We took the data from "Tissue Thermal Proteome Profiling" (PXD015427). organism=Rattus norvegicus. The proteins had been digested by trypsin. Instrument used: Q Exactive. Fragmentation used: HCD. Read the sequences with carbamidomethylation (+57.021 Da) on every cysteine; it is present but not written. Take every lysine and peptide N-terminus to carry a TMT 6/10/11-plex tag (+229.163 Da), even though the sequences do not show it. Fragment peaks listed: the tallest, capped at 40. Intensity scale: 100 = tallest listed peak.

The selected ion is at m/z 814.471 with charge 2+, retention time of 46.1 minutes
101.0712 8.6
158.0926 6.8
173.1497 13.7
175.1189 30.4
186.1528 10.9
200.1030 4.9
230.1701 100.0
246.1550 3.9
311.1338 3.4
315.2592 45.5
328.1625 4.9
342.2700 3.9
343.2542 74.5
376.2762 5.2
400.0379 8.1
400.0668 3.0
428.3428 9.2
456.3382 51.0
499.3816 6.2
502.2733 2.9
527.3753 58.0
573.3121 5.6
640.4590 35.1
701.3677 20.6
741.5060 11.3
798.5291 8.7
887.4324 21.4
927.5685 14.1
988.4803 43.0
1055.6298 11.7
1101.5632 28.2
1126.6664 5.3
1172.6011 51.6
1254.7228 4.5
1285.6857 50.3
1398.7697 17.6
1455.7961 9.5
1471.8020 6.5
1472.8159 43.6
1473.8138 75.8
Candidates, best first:
1) LLAITGEQAQQAR	secure, 99%
Modifications: only the fixed ones; Intensity explained: 78%; Bond coverage: 12 of 12; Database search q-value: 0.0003; From protein: Alanine--tRNA ligase, mitochondrial (Aars2, D3ZX08); Position in protein: 778-790; Precursor neutral mass: 1626.927 Da; Order not shown by the fragments: none
Annotated peaks:
imm Q: 101.0712
y_1-NH3: 158.0926
y_1: 175.1189
internal QA: 200.1030
intact tag: 230.1701
y_2: 246.1550
a_1: 315.2592
internal QAQ: 328.1625
b_1: 343.2542
a_2: 428.3428
b_2: 456.3382
a_3: 499.3816
y_4: 502.2733
b_3: 527.3753
y_5: 573.3121
b_4: 640.4590
y_6: 701.3677
b_5: 741.5060
b_6: 798.5291
y_8: 887.4324
b_7: 927.5685
y_9: 988.4803
b_8: 1055.6298
y_10: 1101.5632
b_9: 1126.6664
y_11: 1172.6011
b_10: 1254.7228
y_12: 1285.6857